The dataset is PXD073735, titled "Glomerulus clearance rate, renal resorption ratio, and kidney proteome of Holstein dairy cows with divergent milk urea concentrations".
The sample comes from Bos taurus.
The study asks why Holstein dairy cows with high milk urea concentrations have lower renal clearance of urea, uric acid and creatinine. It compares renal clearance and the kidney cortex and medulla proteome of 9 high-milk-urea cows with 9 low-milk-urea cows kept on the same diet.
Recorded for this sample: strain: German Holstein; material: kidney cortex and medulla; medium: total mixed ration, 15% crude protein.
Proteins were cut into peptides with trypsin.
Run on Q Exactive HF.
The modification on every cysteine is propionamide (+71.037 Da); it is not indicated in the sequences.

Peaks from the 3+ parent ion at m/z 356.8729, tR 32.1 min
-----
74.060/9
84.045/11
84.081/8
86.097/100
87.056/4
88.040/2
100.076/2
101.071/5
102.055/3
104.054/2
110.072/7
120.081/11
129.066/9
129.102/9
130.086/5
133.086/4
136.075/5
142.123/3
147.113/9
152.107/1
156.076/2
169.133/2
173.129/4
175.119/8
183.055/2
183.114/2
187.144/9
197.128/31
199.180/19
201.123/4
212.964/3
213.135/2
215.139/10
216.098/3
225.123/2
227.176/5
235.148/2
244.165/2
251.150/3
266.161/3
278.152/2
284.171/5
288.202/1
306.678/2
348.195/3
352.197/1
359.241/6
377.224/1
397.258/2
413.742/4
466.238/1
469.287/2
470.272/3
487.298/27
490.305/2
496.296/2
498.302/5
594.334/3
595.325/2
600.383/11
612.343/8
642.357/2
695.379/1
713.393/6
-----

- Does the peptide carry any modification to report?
  Modifications to report: none.

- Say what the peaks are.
  y1 = 147.113 | y1 2+ = 74.060 | y2 = 284.171 | y3 = 397.258 | y4 = 498.302 | y5 = 612.343 | y5 2+ = 306.678 | y6 = 713.393 | y7 2+ = 413.742 | y1-H2O = 129.102 | y1-NH3 = 130.086 | y2-H2O = 266.161 | y5-H2O = 594.334 | y5-NH3 = 595.325 | y6-H2O = 695.379 | y6-H2O 2+ = 348.195 | b2-H2O = 225.123 | a1 = 102.055 | a2 = 215.139 | int. IL-CO = 199.180 | int. TN = 216.098 | int. IL = 227.176 | int. LH = 251.150 | int. TLH = 352.197 | int. NTLH = 466.238 | immonium E-H2O = 84.045 | immonium K-NH3 = 84.081 | immonium L/I = 86.097 | immonium N = 87.056 | immonium H = 110.072

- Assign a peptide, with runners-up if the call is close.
  EILTNTLHK
Confidence in the match: 99%

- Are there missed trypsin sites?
  None were missed.

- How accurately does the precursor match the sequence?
  Calculated m/z: 356.8731; error: -0.6 ppm.

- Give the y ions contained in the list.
  y1, y2, y3, y4, y5, y6 and y7.

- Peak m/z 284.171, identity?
  The ion observed at m/z 284.171 is y2. It represents the last 2 residues (HK), charge 1+.